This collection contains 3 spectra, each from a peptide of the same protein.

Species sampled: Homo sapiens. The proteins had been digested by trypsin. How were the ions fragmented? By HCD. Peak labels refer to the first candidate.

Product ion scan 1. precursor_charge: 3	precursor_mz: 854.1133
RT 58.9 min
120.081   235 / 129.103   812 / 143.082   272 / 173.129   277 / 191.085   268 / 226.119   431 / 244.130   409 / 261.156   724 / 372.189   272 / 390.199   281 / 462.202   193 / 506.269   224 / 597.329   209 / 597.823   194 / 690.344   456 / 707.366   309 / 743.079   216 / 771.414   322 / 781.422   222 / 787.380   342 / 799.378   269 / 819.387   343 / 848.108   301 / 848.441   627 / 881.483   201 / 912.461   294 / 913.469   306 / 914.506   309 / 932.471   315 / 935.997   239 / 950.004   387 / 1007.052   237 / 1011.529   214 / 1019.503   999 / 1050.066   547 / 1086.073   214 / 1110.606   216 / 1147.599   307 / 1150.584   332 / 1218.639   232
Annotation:
m/z 261.156: y(2) +NK
m/z 390.199: y(3) +E
m/z 690.344: y(6) +NSV
m/z 819.387: y(7) +E
m/z 932.471: y(8) +L
m/z 1019.503: y(9) +S
m/z 1147.599: y(10) +K
m/z 1218.639: y(11) +A
m/z 881.483: y(16)++
m/z 950.004: y(17)++ +H
m/z 1050.066: y(19)++ +SI
m/z 743.079: y(20)+++ +K
m/z 781.422: y(21)+++ +N(+0.98)
m/z 462.202: b(4)
m/z 799.378: b(7) +SIH
m/z 912.461: b(8) +I
m/z 1011.529: b(9) +V
m/z 506.269: b(9)++
m/z 1110.606: b(10) +V
m/z 707.366: b(13)++ +TMA
m/z 771.414: b(14)++ +K
m/z 935.997: b(17)++ +SLE
m/z 1086.073: b(20)++ +NSV
m/z 1150.584: b(21)++ +E
m/z 129.103: y(1)-H2O
m/z 244.130: y(2)-NH3
m/z 372.189: y(3)-H2O
m/z 191.085: a(2)
m/z 848.108: p-H2O+++
m/z 848.441: p-NH3+++
m/z 913.469: b(8) isotope
Possible sequences:
#1 SMN(+0.98)KSIHIVVTMAKSLENSVENK | high, 99%

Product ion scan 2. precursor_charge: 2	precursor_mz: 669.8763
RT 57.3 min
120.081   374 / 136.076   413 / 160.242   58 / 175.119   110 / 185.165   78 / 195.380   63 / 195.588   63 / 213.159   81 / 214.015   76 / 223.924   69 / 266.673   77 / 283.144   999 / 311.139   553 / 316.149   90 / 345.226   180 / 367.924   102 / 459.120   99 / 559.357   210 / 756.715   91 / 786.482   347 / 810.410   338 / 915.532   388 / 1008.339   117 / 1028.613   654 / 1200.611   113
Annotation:
m/z 175.119: y(1) +R
m/z 345.226: y(3) +GI
m/z 559.357: y(5) +TL
m/z 786.482: y(7) +NL
m/z 915.532: y(8) +E
m/z 1028.613: y(9) +L
m/z 311.139: b(2) +FY
m/z 283.144: a(2)
m/z 120.081: F immonium
m/z 136.076: Y immonium
Possible sequences:
#1 FYLENLTLGIR | high, 99%

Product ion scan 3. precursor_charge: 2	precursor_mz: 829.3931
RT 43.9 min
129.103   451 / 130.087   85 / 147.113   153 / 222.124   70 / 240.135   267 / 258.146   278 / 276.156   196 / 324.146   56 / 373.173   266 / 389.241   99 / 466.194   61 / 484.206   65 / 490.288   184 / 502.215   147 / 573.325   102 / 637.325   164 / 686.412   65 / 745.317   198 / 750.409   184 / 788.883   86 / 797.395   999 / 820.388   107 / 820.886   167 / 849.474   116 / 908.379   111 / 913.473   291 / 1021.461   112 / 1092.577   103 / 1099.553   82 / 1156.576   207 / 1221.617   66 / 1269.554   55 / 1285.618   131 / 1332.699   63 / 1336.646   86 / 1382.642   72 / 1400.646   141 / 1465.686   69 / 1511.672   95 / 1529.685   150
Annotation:
m/z 147.113: y(1) +K
m/z 276.156: y(2) +E
m/z 389.241: y(3) +L
m/z 490.288: y(4) +T
m/z 637.325: y(5) +M(+15.99)
m/z 750.409: y(6) +L
m/z 913.473: y(7) +Y
m/z 1099.553: y(8) +W
m/z 1156.576: y(9) +G
m/z 1285.618: y(10) +E
m/z 1400.646: y(11) +D
m/z 1529.685: y(12) +E
m/z 258.146: b(2) +KE
m/z 373.173: b(3) +D
m/z 502.215: b(4) +E
m/z 745.317: b(6) +GW
m/z 908.379: b(7) +Y
m/z 1021.461: b(8) +L
m/z 1269.554: b(10) +M(+15.99)T
m/z 1382.642: b(11) +L
m/z 1511.672: b(12) +E
m/z 129.103: y(1)-H2O
m/z 130.087: y(1)-NH3
m/z 573.325: y(5)-CH4SO
m/z 686.412: y(6)-CH4SO
m/z 849.474: y(7)-CH4SO
m/z 1092.577: y(9)-CH4SO
m/z 1221.617: y(10)-CH4SO
m/z 1336.646: y(11)-CH4SO
m/z 1465.686: y(12)-CH4SO
m/z 240.135: b(2)-H2O
m/z 484.206: b(4)-H2O
m/z 797.395: p-CH4SO++
m/z 820.388: p-H2O++
m/z 820.886: p-NH3++
Possible sequences:
#1 KEDEGWYLM(+15.99)TLEK | high, 99%

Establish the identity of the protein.
Signaling lymphocytic activation molecule (SLAMF1, Q13291).

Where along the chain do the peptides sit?
SMNKSIHIVVTMAKSLENSVENK (55-77), FYLENLTLGIR (98-108), KEDEGWYLMTLEK (112-124).

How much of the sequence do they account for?
They account for 47 of the protein's 335 residues (14%).